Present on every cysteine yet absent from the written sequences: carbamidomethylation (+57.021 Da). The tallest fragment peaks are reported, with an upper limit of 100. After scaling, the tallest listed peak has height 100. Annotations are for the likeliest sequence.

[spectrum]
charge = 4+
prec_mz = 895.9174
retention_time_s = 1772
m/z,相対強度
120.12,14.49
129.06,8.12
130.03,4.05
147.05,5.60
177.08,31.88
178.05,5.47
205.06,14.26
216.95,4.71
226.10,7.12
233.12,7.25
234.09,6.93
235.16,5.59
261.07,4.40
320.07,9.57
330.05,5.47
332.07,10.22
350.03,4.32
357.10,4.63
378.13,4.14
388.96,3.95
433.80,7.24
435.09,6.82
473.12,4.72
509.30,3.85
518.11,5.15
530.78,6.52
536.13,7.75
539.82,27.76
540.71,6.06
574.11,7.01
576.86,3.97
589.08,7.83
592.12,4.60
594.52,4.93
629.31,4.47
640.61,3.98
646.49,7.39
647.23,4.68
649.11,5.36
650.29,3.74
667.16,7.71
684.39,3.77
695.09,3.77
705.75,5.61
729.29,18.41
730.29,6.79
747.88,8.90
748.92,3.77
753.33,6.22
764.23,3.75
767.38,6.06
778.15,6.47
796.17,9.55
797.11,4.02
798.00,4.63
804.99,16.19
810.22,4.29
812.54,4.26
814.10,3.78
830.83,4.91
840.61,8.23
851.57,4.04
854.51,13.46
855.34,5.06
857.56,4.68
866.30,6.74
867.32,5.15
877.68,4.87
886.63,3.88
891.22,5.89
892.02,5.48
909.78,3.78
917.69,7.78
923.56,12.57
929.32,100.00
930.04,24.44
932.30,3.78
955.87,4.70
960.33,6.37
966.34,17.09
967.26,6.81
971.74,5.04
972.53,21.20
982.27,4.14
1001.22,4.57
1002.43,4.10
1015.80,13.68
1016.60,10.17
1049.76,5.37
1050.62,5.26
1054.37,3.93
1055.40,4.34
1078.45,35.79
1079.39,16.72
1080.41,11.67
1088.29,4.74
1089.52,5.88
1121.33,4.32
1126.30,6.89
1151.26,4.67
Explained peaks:
* 147.05 = y1
* 729.29 = y7
* 866.30 = y8
* 1078.45 = y10
* 929.32 = y24³⁺
* 205.06 = b2
* 320.07 = b3
* 435.09 = b4
* 536.13 = b5
* 667.16 = b6
* 796.17 = b7
* 129.06 = y1-H2O
* 649.11 = b6-H2O
* 177.08 = a2
* 539.82 = y10²⁺ or y15-H2O³⁺
* 1015.80 = y26³⁺ or b26-H2O³⁺
* 120.12 = immonium F
* 730.29 = y7 isotope
* 797.11 = b7 isotope
* 1079.39 = y10 isotope
Match: GFDDTMEPQMEWRPLLEVDNVPDHPNGNLSK (confidence 99%)
Modified residues: none | Elemental formula: C155H234N42O52S2 | Matched intensity: 41% | Backbone bonds with an ion: 10 of 30

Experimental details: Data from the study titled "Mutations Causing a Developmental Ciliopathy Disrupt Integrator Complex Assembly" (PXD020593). Species listed for the study: Drosophila melanogaster and Homo sapiens. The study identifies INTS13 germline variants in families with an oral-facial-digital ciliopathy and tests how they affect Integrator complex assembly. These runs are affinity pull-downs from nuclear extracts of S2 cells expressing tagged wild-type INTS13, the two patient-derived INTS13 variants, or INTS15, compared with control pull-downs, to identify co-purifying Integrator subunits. Proteolysis: trypsin. Tandem mass spectra were obtained on Orbitrap Fusion. MS2 resolution: low (0.5 m/z tolerance).